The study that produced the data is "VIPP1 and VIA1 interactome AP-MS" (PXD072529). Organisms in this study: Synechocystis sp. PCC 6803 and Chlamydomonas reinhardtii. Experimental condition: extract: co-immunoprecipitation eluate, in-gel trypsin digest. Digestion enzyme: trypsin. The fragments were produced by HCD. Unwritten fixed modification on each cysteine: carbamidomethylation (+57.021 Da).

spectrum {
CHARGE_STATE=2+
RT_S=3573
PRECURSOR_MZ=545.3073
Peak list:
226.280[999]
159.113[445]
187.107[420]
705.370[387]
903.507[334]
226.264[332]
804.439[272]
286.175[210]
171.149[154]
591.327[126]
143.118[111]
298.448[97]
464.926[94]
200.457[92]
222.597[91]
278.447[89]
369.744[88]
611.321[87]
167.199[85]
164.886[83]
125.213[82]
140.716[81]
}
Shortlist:
- SVVVNTMLAR (90%)
Modified residues: none
Calculated mass: 1088.6012 Da
Error: -1.1 ppm
Bond coverage: 4 of 9
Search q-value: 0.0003
From protein: ZN622/Rei1/Reh1 zinc finger C2H2-type domain-containing protein (CHLRE_17g716400v5, A0A2K3CPY6)
Location: 423-432
Species: Chlamydomonas reinhardtii
Residues the ladder does not order: S1-V2, T6-R10
Marked peaks:
mz,ion
159.113,a2
187.107,b2
286.175,b3
591.327,y5
705.370,y6
804.439,y7
903.507,y8